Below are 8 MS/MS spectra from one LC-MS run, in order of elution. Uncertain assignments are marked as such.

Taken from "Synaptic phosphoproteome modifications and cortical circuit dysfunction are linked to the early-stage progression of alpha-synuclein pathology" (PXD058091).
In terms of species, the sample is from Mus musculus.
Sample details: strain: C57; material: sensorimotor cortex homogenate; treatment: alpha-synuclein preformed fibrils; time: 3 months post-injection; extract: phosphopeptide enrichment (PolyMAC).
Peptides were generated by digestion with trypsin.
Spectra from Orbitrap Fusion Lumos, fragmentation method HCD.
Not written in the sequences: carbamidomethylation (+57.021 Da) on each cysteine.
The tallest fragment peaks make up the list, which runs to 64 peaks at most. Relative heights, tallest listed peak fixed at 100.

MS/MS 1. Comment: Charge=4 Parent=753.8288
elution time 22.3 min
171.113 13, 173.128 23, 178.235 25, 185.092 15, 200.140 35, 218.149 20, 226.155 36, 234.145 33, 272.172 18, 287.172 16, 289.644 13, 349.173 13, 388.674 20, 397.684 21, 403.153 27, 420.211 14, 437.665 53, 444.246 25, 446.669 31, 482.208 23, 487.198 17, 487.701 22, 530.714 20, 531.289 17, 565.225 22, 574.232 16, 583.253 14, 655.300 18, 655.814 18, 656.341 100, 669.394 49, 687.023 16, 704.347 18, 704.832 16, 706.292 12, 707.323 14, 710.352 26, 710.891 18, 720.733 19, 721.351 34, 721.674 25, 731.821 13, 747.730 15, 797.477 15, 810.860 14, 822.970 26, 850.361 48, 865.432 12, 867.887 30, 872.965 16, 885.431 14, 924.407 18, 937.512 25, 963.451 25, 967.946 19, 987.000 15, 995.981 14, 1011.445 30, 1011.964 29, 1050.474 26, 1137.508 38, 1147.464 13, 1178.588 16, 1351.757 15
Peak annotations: 234.145 -> y(2) | 349.173 -> y(3) | 420.211 -> y(4) | 706.292 -> y(7) | 850.361 -> y(9) | 963.451 -> y(10) | 1050.474 -> y(11) | 1137.508 -> y(12) | 731.821 -> y(15)^2+ | 810.860 -> y(17)^2+ | 867.887 -> y(18)^2+ | 924.407 -> y(19)^2+ | 967.946 -> y(20)^2+ | 1011.445 -> y(21)^2+ | 403.153 -> b(6)^2+ | 446.669 -> b(7)^2+ | 289.644 -> b(5)-98^2+ | 707.323 -> b(6)-98 | 397.684 -> b(7)-98^2+ | 437.665 -> b(7)-18^2+ | 487.198 -> b(8)-18^2+ | 530.714 -> b(9)-18^2+ | 1147.464 -> b(10)-18 | 574.232 -> b(10)-18^2+
Possible peptides:
  RQHS[Phospho]SESVSSINSATSHSSIGSGNDADSK	50%
  RQHSS[Phospho]ESVSSINSATSHSSIGSGNDADSK	40%
Measured neutral mass: 3011.286 Da

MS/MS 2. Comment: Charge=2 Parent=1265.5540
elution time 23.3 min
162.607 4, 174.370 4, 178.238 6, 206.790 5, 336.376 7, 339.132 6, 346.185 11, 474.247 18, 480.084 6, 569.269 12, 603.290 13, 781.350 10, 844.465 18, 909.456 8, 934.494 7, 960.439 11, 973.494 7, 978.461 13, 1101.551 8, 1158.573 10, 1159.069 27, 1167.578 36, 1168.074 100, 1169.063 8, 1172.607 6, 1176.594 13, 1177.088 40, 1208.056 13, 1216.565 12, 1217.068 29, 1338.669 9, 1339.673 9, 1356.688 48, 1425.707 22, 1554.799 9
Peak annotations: 346.185 -> y(3) | 474.247 -> y(4) | 603.290 -> y(5) | 844.465 -> y(7) | 973.494 -> y(8) | 1101.551 -> y(9) | 1172.607 -> y(10) | 1356.688 -> y(12) | 1338.669 -> y(12)-18 | 1339.673 -> y(12)-17 | 1425.707 -> y(13)-98 | 569.269 -> b(8)-98 | 781.350 -> b(10)-98 | 909.456 -> b(11)-98 | 1216.565 -> parent-98^2+ | 1217.068 -> parent-98^2+ M+1
Possible peptides:
  LGTGGGGS[Phospho]PDKS[Phospho]PSAQELKEQGNR	75%
  LGT[Phospho]GGGGSPDKS[Phospho]PSAQELKEQGNR	10%
Measured neutral mass: 2529.093 Da

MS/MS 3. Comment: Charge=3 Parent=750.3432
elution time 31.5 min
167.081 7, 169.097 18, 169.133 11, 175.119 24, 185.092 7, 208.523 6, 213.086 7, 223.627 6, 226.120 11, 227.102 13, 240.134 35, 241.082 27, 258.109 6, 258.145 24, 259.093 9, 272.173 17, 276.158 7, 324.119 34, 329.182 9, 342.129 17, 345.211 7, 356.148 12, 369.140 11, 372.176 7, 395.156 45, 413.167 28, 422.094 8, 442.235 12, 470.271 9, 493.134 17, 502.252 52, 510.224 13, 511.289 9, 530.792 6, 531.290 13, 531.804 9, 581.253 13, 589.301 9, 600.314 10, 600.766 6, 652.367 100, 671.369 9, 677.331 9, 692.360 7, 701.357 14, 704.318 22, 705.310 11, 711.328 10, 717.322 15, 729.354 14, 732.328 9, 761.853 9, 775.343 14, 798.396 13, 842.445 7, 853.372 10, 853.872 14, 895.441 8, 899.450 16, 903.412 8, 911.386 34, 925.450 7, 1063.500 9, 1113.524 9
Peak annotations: 276.158 -> y(2) | 502.252 -> y(4) | 704.318 -> y(6) | 775.343 -> y(7) | 903.412 -> y(8) | 677.331 -> y(13)^2+ | 259.093 -> b(2) | 372.176 -> b(3) | 581.253 -> b(10)^2+ | 258.145 -> y(2)-18 | 241.082 -> b(2)-18 | 798.396 -> b(7)-98 | 895.441 -> b(8)-98 | 240.134 -> int. PAA | 324.119 -> int. DPE-18 | 329.182 -> int. LNT | 342.129 -> int. DPE | 356.148 -> int. PEE
Possible peptides:
  [Acetyl]-SELNTKT[Phospho]PPAANQASDPEEK	75%
  [Acetyl]-SELNT[Phospho]KTPPAANQASDPEEK	10%
Measured neutral mass: 2248.008 Da

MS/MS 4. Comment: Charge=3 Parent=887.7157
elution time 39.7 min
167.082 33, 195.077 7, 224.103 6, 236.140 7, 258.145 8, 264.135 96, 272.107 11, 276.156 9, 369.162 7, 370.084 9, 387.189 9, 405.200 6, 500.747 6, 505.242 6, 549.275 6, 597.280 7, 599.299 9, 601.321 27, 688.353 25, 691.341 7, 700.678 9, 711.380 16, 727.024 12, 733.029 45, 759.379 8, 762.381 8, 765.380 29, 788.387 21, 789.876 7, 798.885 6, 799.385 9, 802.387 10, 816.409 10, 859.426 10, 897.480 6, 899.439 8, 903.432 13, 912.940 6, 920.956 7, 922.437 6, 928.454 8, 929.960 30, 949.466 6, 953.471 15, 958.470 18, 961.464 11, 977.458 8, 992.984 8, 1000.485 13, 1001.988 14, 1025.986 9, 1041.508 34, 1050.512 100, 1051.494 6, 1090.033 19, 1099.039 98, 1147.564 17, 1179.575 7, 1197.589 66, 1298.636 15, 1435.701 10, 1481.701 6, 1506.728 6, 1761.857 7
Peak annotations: 711.380 -> y(7) | 897.480 -> y(9)
Possible peptides:
  ATS[Phospho]PSSSVSGDFDDGHHSVPTPGPSR	30%
  ATSPS[Phospho]SSVSGDFDDGHHSVPTPGPSR	10%
  AT[Phospho]SPSSSVSGDFDDGHHSVPTPGPSR	5%
Measured neutral mass: 2660.125 Da

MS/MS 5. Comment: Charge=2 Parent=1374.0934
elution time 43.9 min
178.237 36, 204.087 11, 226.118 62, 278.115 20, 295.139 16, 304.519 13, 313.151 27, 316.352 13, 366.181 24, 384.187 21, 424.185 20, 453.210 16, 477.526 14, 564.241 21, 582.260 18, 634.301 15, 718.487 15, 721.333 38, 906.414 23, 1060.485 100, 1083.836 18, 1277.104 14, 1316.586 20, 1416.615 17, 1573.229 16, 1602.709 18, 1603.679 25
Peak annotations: 634.301 -> y(5) | 721.333 -> y(6) | 906.414 -> y(8) | 1060.485 -> y(10) | 313.151 -> b(3) | 1416.615 -> y(14)-98 | 295.139 -> b(3)-18 | 424.185 -> b(4)-17 | 582.260 -> b(6)-17 | 226.118 -> int. PQ | 384.187 -> int. PQSA
Possible peptides:
  QSPQSASLTFGEGTES[Phospho]PGGQSCQQAK	80%
  QSPQSASLTFGEGT[Phospho]ESPGGQSCQQAK	10%
Measured neutral mass: 2746.172 Da

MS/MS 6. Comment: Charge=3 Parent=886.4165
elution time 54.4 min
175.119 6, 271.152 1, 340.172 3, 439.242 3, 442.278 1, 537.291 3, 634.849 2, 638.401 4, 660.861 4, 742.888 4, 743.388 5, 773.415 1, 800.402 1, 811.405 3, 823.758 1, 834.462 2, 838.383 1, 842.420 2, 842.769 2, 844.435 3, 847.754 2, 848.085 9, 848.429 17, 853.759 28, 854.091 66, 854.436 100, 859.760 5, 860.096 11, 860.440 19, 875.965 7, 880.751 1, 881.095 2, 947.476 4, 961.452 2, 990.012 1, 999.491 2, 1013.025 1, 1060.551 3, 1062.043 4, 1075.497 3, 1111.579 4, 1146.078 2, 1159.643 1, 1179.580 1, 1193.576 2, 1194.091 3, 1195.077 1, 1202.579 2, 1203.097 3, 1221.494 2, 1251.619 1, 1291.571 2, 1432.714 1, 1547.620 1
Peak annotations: 175.119 -> y(1) | 442.278 -> y(4) | 638.401 -> y(6) | 634.849 -> y(12)^2+ | 742.888 -> y(14)^2+ | 800.402 -> y(15)^2+ | 1075.497 -> b(10)-98 | 1291.571 -> b(12)-98 | 853.759 -> parent-98^3+ | 743.388 -> y(14)^2+ M+1 | 854.091 -> parent-98^3+ M+1
Possible peptides:
  RLLYGCAGS[Phospho]DSECSAVGRPVPLGR	90%
Backbone bonds with an ion: 6 of 23 | Measured neutral mass: 2656.228 Da

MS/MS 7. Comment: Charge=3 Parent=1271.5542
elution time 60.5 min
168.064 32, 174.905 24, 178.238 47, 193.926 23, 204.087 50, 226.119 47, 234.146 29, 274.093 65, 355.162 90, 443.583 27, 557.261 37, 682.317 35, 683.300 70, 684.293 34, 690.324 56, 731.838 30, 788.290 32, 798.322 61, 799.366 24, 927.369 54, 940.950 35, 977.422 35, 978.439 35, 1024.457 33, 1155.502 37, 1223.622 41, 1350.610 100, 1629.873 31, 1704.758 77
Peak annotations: 234.146 -> y(2) | 683.300 -> y(6) | 798.322 -> y(7) | 927.369 -> y(8) | 1350.610 -> y(12) | 1704.758 -> y(15) | 788.290 -> b(6) | 690.324 -> b(6)-98 | 977.422 -> b(9)-98 | 682.317 -> b(12)-98^2+ | 731.838 -> b(13)-98^2+ | 226.119 -> int. PQ | 355.162 -> int. PQE
Possible peptides:
  RYVS[Phospho]SDGTEKEEVTMQGMPQEPVNIEDGDNYSK	60%
  RYVSS[Phospho]DGTEKEEVTMQGMPQEPVNIEDGDNYSK	30%
Measured neutral mass: 3811.641 Da

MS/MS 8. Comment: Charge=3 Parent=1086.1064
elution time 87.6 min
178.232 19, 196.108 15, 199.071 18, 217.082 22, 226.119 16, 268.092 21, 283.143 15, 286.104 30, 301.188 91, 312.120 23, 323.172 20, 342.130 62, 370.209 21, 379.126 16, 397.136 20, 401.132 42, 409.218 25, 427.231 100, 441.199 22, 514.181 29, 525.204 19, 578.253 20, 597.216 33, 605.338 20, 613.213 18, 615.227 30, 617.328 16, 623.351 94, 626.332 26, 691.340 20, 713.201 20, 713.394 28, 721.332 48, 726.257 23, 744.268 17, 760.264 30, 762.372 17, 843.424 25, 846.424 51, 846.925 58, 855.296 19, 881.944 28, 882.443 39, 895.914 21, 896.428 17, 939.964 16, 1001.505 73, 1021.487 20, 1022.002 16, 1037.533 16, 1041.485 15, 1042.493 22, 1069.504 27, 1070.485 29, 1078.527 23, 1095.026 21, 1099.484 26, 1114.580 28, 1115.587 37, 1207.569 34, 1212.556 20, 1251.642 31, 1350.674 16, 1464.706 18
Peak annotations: 301.188 -> y(3) | 525.204 -> y(5) | 721.332 -> y(7) | 1099.484 -> y(11) | 1212.556 -> y(12) | 713.201 -> b(6) | 370.209 -> y(4)-98 | 427.231 -> y(5)-98 | 623.351 -> y(7)-98 | 843.424 -> y(9)-98 | 1001.505 -> y(11)-98 | 1114.580 -> y(12)-98 | 1251.642 -> y(13)-98 | 626.332 -> y(13)-98^2+ | 846.424 -> y(17)-98^2+ | 881.944 -> y(18)-98^2+ | 312.120 -> b(3)-98 | 514.181 -> b(5)-98 | 615.227 -> b(6)-98 | 744.268 -> b(7)-98 | 199.071 -> int. ES-18 | 217.082 -> int. ES | 342.130 -> int. PED | 409.218 -> int. HLGT | 441.199 -> int. PEDV | 578.253 -> int. PEDVH | 691.340 -> int. PEDVHL | 846.925 -> y(17)-98^2+ M+1 | 882.443 -> y(18)-98^2+ M+1 | 1115.587 -> y(12)-98 M+1
Possible peptides:
  [Acetyl]-AS[Phospho]ESDTEEFYDAPEDVHLGTGYPVGS[Phospho]PGK	45%
  [Acetyl]-ASES[Phospho]DTEEFYDAPEDVHLGTGYPVGS[Phospho]PGK	45%
  [Acetyl]-ASESDT[Phospho]EEFYDAPEDVHLGTGYPVGS[Phospho]PGK	5%
Measured neutral mass: 3255.297 Da